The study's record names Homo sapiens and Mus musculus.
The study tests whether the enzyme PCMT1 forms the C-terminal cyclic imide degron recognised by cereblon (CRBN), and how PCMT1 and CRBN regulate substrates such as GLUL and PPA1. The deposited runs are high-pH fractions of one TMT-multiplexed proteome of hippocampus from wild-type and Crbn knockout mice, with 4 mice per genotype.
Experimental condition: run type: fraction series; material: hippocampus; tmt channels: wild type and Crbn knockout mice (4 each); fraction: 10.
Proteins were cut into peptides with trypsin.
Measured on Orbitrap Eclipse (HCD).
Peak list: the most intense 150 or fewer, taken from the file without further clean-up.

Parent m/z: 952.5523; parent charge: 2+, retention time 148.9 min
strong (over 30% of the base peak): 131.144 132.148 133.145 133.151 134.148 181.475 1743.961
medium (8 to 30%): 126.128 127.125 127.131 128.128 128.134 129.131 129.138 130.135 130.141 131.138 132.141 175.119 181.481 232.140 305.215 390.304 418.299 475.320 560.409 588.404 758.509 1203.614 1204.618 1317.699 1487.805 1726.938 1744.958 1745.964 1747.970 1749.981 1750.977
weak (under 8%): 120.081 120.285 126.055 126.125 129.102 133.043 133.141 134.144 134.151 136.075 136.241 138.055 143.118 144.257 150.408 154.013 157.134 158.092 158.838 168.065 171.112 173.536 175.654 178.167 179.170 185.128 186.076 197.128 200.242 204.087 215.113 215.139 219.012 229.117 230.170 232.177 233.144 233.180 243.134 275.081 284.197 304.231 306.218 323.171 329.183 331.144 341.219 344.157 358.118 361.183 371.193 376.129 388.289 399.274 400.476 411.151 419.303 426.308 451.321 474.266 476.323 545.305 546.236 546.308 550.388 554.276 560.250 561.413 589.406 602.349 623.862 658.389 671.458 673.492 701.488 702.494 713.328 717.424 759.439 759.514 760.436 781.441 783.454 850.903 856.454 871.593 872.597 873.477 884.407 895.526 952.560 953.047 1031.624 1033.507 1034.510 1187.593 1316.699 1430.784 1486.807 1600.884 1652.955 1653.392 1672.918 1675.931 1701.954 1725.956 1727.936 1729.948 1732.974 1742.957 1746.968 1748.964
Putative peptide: (tmtpro)-LGILGLC(cam)NTLAIEGR (99%)
Modified residues: a TMTpro tag on the N-terminus and carbamidomethylation on C7
Molecular formula: C77[13C]7H147N21[15N]2O24S
Calculated mass: 1903.0886 Da
Share of listed intensity explained: 62%
Backbone bonds with an ion: 14 of 14
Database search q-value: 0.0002
Protein: Peroxisomal multifunctional enzyme type 2 (Hsd17b4, P51660)
Organism: Mus musculus
Observed mass: 1903.090 Da
Order not shown by the fragments: none
Peak labels:
tag reporter 133.15
tag reporter 134.15
tag reporter 132.15
tag reporter 131.14
tag reporter 133.15
tag reporter 131.14
tag reporter 132.14
tag reporter 130.14
y2 232.14
b2 475.32
tag reporter 126.13
tag reporter 128.13
tag reporter 130.14
b3 588.40
tag ion 305.22
tag reporter 129.13
tag reporter 129.14
b1 418.30
tag reporter 127.13
y1 175.12
tag reporter 128.13
tag reporter 127.13
a1 390.30
b5 758.51
y11 1203.61
a3 560.41
y11+i 1204.62
y1-NH3 158.09
b6 871.59
y5 545.31
y6 658.39
b4 701.49
y9 1033.51
y14 1486.81
y12 1316.70
b2+i 476.32
y3 361.18
internal-GIL 284.20
b1+i 419.30
y4 474.27
b6+i 872.60
b5+i 759.51
y8-NH3 856.45
immonium C(cam) 133.04
y7 759.44
internal-C(cam)NT 376.13
y8 873.48
internal-C(cam)NT-H2O 358.12
y7+i 760.44
tag reporter 133.14
y2+i 233.14
y9+i 1034.51
b4+i 702.49
a3+i 561.41
tag ion+i 306.22
b7 1031.62
internal-GILG 341.22
y2-NH3 215.11
b3+i 589.41
y3-NH3 344.16
y5+i 546.31
internal-GLC(cam) 331.14
internal-AIEG 371.19
tag reporter 134.14
a4 673.49
internal-NTL 329.18
tag reporter 126.13
tag reporter 134.15